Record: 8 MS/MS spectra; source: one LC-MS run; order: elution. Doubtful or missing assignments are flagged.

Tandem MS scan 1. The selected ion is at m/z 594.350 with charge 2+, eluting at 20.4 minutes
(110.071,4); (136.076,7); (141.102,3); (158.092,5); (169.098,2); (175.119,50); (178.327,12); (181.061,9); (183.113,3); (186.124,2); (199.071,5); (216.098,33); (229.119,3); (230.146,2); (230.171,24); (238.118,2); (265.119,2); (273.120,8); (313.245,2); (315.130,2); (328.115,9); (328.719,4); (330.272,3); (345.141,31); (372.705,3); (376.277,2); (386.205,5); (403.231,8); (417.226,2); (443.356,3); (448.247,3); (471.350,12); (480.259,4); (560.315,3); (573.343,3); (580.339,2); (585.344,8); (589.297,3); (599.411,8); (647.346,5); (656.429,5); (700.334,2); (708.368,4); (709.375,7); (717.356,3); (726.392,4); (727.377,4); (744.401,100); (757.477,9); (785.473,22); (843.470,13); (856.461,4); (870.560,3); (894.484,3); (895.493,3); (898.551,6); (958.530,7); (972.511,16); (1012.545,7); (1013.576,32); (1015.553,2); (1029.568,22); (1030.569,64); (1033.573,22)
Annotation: [(158.092, "y1-NH3"), (175.119, "y1"), (230.171, "tag ion"), (273.120, "y2-NH3"), (315.130, "int. QGE"), (328.719, "b4++"), (330.272, "a1"), (386.205, "y3-NH3"), (403.231, "y3"), (443.356, "a2"), (471.350, "b2"), (585.344, "parent-H2O++"), (589.297, "y5"), (599.411, "b3"), (656.429, "b4"), (700.334, "y6-NH3"), (717.356, "y6"), (757.477, "a5"), (785.473, "b5"), (870.560, "a6"), (898.551, "b6"), (1013.576, "b7")]
What it could be: {"K(tmt)LQGEIDR": "uncertain", "(tmt)-KLQGEIDR": "outside chance"}

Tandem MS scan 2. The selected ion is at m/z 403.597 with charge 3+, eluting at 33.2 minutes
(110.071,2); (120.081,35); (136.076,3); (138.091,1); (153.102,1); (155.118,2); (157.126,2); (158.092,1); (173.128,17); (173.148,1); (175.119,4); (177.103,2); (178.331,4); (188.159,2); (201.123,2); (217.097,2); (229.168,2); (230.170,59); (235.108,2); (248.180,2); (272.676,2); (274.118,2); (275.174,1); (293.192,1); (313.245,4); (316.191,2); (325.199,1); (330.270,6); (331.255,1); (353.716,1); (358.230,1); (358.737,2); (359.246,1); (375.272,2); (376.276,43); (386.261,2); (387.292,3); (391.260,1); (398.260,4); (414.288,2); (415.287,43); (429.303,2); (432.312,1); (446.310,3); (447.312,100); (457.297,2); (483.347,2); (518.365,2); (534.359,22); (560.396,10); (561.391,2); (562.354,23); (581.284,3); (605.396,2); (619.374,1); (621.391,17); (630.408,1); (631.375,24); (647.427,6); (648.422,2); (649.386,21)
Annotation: [(120.081, "immonium F"), (173.128, "int. SI-CO"), (201.123, "int. SI"), (217.097, "int. FS-H2O"), (230.170, "tag ion"), (235.108, "int. FS"), (272.676, "b3-H2O++"), (316.191, "b4-H2O++"), (325.199, "b4++"), (330.270, "a1"), (359.246, "y1-NH3"), (376.276, "y1"), (387.292, "a2"), (398.260, "b2-NH3"), (415.287, "b2"), (429.303, "y2-H2O"), (447.312, "y2"), (534.359, "a3"), (560.396, "y3"), (562.354, "b3"), (621.391, "a4"), (630.408, "y4-NH3"), (631.375, "b4-H2O"), (647.427, "y4"), (649.386, "b4")]
What it could be: {"K(tmt)GFSIAK(tmt)": "favoured"}

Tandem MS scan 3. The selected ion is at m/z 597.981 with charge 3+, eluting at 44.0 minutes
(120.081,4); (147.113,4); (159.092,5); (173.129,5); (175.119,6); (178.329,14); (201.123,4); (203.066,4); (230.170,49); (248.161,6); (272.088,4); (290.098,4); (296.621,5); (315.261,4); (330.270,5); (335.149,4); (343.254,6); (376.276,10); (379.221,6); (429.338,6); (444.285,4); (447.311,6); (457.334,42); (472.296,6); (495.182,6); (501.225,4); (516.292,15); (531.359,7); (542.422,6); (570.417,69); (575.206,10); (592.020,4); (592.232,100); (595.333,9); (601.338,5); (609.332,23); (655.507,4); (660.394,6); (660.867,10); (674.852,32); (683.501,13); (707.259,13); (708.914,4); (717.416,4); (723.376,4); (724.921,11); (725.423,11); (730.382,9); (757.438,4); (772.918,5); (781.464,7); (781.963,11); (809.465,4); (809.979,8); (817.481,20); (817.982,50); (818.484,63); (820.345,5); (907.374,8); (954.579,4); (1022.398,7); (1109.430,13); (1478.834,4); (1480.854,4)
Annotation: [(175.119, "y1"), (230.170, "tag ion"), (272.088, "int. SDS-H2O"), (290.098, "int. SDS"), (296.621, "y4++"), (330.270, "a1"), (335.149, "y2"), (429.338, "a2"), (457.334, "b2"), (495.182, "y3"), (542.422, "a3"), (570.417, "b3"), (575.206, "y4-NH3"), (592.232, "y4"), (655.507, "a4"), (683.501, "b4"), (707.259, "y5"), (820.345, "y6"), (907.374, "y7"), (954.579, "b7-H2O"), (1022.398, "y8"), (1109.430, "y9")]
What it could be: {"K(tmt)VLISDSLDPC(cam)C(cam)R": "secure"}

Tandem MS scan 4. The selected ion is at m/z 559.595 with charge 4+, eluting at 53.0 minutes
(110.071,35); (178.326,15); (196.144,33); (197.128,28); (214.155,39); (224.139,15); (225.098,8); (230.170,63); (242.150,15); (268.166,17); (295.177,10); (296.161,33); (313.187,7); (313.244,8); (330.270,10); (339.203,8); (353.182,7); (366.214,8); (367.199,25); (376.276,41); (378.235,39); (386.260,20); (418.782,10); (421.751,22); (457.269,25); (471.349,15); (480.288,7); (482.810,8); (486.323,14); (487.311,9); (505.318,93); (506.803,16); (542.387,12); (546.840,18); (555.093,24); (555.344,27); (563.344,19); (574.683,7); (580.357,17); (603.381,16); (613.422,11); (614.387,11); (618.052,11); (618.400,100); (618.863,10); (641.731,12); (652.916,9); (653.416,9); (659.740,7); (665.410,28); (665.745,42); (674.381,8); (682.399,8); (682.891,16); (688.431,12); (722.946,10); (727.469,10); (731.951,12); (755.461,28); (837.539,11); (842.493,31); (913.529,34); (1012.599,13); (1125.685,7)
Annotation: [(110.071, "immonium H"), (214.155, "a2"), (224.139, "b2-H2O"), (225.098, "int. SH"), (230.170, "tag ion"), (242.150, "b2"), (295.177, "b3-H2O"), (296.161, "b3-NH3"), (313.187, "b3"), (366.214, "b4-H2O"), (367.199, "b4-NH3"), (376.276, "y1"), (378.235, "y4++"), (418.782, "b6-H2O++"), (421.751, "y5++"), (457.269, "y6++"), (471.349, "int. LK(tmt)"), (482.810, "b7-H2O++"), (486.323, "int. K(tmt)Q"), (487.311, "y2-H2O"), (505.318, "y2"), (506.803, "y7++"), (542.387, "int. ALK(tmt)"), (546.840, "b8-H2O++"), (555.093, "parent-H2O++++"), (555.344, "parent-NH3++++"), (563.344, "y8++"), (580.357, "y11+++"), (603.381, "b9-H2O++"), (613.422, "int. AALK(tmt)"), (618.052, "y12+++"), (618.400, "y3"), (618.863, "y9-NH3++"), (641.731, "y13+++"), (652.916, "b10-H2O++"), (653.416, "b10-H2O++ 13C"), (665.410, "y14+++"), (665.745, "y14+++ 13C"), (682.399, "y10-H2O++"), (682.891, "y10-NH3++"), (688.431, "b11-H2O++"), (727.469, "int. LK(tmt)QQ"), (731.951, "b12-H2O++"), (755.461, "y4"), (837.539, "b6-NH3"), (842.493, "y5"), (913.529, "y6"), (1012.599, "y7"), (1125.685, "y8")]
What it could be: {"QLAALK(tmt)QQLVASHLEK(tmt)": "secure"}

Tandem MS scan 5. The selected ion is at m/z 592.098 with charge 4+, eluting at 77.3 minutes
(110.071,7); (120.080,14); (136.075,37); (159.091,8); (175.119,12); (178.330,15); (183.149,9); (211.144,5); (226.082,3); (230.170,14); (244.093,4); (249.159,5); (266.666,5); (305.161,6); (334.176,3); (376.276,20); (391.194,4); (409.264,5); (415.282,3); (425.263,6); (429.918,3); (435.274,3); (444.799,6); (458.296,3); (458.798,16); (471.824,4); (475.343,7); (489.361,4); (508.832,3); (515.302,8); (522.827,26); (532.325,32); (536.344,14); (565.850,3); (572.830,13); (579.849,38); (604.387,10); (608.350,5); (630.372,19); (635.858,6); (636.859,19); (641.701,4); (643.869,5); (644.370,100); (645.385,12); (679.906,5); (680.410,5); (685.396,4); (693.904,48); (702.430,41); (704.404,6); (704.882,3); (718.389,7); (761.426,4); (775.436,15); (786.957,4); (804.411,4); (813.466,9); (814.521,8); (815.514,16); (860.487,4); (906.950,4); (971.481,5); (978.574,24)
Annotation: [(120.080, "immonium F"), (136.075, "immonium Y"), (175.119, "y1"), (183.149, "int. LP-CO"), (211.144, "int. LP"), (226.082, "int. NE-H2O"), (230.170, "tag ion"), (244.093, "int. NE"), (266.666, "y4++"), (305.161, "y2-NH3"), (334.176, "int. YLG"), (409.264, "b3++"), (435.274, "y3"), (458.798, "b4++"), (515.302, "y4-NH3"), (522.827, "b5++"), (532.325, "y4"), (579.849, "b6++"), (635.858, "b7-NH3++"), (644.370, "b7++"), (693.904, "b8++"), (702.430, "y6"), (775.436, "b9++"), (815.514, "y7"), (860.487, "b11++"), (978.574, "y8")]
What it could be: {"(tmt)-K(tmt)ETVQNEVYLGLPIFR isolated at M+1": "secure"}

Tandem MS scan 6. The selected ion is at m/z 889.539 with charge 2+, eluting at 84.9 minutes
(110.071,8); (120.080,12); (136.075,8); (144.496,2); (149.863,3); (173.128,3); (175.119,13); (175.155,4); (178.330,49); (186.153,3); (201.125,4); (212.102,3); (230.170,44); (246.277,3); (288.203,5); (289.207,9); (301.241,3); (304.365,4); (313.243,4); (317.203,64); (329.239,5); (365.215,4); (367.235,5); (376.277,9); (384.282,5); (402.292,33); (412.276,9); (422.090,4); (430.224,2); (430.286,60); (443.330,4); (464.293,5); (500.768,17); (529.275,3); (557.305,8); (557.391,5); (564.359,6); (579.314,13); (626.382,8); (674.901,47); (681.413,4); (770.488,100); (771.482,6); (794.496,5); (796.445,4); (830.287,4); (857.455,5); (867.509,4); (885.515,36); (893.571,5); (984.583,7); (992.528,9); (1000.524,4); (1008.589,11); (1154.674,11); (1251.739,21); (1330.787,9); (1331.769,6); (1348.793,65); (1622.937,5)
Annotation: [(175.119, "y1"), (230.170, "tag ion"), (288.203, "y2"), (289.207, "a1"), (317.203, "b1"), (367.235, "int. PGLV"), (402.292, "a2"), (412.276, "b2-H2O"), (430.286, "b2"), (579.314, "int. PPGLVN(deam)"), (674.901, "y13++"), (681.413, "b5"), (770.488, "y7"), (794.496, "b6"), (885.515, "y8"), (893.571, "b7"), (984.583, "y9"), (1008.589, "b8"), (1251.739, "y12"), (1331.769, "y13-NH3"), (1348.793, "y13")]
What it could be: {"(tmt)-SIPPGLVN(deam)GLALQLR": "secure"}

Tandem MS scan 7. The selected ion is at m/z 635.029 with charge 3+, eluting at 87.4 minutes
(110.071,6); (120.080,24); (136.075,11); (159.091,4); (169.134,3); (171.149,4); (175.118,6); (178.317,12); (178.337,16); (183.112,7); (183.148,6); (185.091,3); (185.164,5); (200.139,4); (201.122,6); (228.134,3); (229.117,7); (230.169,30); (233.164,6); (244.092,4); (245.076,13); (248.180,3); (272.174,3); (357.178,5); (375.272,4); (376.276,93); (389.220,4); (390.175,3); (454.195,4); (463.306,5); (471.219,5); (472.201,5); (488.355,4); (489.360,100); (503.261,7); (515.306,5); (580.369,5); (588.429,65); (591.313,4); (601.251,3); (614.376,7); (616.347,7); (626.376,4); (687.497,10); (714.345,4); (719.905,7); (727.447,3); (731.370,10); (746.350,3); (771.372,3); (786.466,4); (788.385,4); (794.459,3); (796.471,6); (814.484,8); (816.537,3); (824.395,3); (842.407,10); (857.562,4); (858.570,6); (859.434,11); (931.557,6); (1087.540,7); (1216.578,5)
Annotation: [(120.080, "immonium F"), (200.139, "int. NL-CO"), (201.122, "int. LD-CO"), (228.134, "int. NL"), (229.117, "int. LD"), (230.169, "tag ion"), (233.164, "a2"), (244.092, "int. DGA"), (245.076, "int. DE"), (357.178, "int. LDGA"), (376.276, "y1"), (389.220, "b3"), (390.175, "int. FQN"), (471.219, "int. QNLD"), (489.360, "y2"), (503.261, "b4"), (588.429, "y3"), (616.347, "b5"), (687.497, "y4"), (714.345, "b6-NH3"), (731.370, "b6"), (771.372, "b7-NH3"), (788.385, "b7"), (816.537, "y5"), (842.407, "b8-NH3"), (859.434, "b8"), (931.557, "y6"), (1087.540, "b10"), (1216.578, "b11")]
What it could be: {"IFQNLDGALDEVVLK(tmt)": "secure"}

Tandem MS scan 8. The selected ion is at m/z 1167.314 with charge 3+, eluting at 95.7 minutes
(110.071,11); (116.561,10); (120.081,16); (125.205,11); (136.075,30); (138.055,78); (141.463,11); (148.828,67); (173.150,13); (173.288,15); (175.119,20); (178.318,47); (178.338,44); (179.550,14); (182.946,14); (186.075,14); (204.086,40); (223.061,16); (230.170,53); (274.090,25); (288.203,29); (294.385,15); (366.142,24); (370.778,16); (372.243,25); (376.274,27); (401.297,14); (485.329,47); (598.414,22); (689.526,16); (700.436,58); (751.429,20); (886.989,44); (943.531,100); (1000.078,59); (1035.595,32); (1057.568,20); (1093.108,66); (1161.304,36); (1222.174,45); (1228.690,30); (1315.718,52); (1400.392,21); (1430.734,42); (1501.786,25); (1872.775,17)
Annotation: [(175.119, "y1"), (230.170, "tag ion"), (288.203, "y2"), (372.243, "b2"), (485.329, "b3"), (598.414, "b4"), (700.436, "y6"), (751.429, "b11++"), (886.989, "b14++"), (943.531, "y9"), (1000.078, "b16++"), (1035.595, "b17++"), (1057.568, "b9"), (1093.108, "b18++"), (1161.304, "parent-H2O+++"), (1222.174, "y22++"), (1228.690, "y12"), (1315.718, "y13"), (1430.734, "y14"), (1501.786, "y15")]
What it could be: {"(tmt)-AAIISAEGDSK(tmt)AAELIAN(deam)SLATAGDGLIELR": "probable"}

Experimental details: The sample derives from Homo sapiens. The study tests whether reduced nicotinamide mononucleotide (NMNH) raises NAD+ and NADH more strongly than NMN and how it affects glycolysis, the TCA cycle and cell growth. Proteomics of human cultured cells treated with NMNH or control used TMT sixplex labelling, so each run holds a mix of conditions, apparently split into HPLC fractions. Recorded for this sample: material: cultured cells. The sample was digested using trypsin. Spectra were acquired by HCD fragmentation; the instrument was Orbitrap Fusion Lumos.